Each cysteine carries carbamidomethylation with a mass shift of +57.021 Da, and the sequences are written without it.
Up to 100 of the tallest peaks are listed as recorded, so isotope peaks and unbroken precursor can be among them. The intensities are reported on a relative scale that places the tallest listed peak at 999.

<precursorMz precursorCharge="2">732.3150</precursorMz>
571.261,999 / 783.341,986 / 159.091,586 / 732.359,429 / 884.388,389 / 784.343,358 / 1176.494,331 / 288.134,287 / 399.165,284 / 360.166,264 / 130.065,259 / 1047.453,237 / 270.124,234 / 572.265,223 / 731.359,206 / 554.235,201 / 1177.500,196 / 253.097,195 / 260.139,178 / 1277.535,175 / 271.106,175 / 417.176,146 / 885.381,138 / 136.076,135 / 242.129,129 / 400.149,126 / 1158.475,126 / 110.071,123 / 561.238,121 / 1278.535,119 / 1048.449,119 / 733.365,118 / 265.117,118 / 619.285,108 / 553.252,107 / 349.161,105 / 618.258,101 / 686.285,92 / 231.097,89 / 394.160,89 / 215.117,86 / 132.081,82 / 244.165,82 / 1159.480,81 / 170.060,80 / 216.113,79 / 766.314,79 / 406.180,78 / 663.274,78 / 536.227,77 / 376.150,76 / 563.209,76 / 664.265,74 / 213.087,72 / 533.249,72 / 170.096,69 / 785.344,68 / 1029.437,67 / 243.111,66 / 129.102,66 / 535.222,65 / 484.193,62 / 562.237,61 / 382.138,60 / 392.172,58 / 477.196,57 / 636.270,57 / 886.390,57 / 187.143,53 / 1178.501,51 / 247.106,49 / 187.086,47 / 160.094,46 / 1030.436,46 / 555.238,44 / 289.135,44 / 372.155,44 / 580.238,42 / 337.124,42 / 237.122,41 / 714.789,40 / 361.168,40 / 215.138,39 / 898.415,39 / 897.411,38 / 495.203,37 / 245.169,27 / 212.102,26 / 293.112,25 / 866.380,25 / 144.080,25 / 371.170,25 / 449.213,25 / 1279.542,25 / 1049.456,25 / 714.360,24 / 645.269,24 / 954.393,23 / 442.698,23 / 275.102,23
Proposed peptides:
- WTEYTPDPNHGF | 0.99
Modified residues: none | Elemental formula: C68H86N16O21 | Calculated monoisotopic mass: 1462.6153 Da | Backbone bonds with an ion: 8 of 11 | Protein: GPI-anchor transamidase component PIGT (PIGT, Q969N2) | Species: Homo sapiens | Observed mass: 1462.615 Da | Order not shown by the fragments: P8-N9, H10-F12
Fragment assignments: immonium H at 110.071 | immonium Y at 136.076 | immonium W at 159.091 | immonium W isotope at 160.094 | internal PN at 212.102 | internal PD at 213.087 | internal TE at 231.097 | internal YT-CO at 237.122 | internal YT-H2O at 247.106 | a2 at 260.139 | internal YT at 265.117 | b2-H2O at 270.124 | internal EY-H2O at 275.102 | b2 at 288.134 | b2 isotope at 289.135 | internal EY at 293.112 | internal PNH at 349.161 | y3 at 360.166 | y3 isotope at 361.168 | internal TEY-H2O at 376.150 | y7^2 at 392.172 | internal TEY at 394.160 | b3-H2O at 399.165 | internal PNHG at 406.180 | b3 at 417.176 | y8^2 at 442.698 | internal YTPD at 477.196 | y5-NH3 at 554.235 | y5-NH3 isotope at 555.238 | internal PDPNH at 561.238 | internal PDPNH isotope at 562.237 | y5 at 571.261 | y5 isotope at 572.265 | b4 at 580.238 | internal PDPNHG at 618.258 | b5-H2O at 663.274 | y6 at 686.285 | y7-NH3 at 766.314 | y7 at 783.341 | y7 isotope at 784.343 | y7 2nd isotope at 785.344 | y8-H2O at 866.380 | y8 at 884.388 | y9-H2O at 1029.437 | y9-H2O isotope at 1030.436 | y9 at 1047.453 | y9 isotope at 1048.449 | y9 2nd isotope at 1049.456 | y10-H2O at 1158.475 | y10-H2O isotope at 1159.480 | y10 at 1176.494 | y10 isotope at 1177.500 | y10 2nd isotope at 1178.501 | y11 at 1277.535 | y11 isotope at 1278.535 | y11 2nd isotope at 1279.542

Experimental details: The biological material was derived from Homo sapiens. The method of fragmentation was HCD.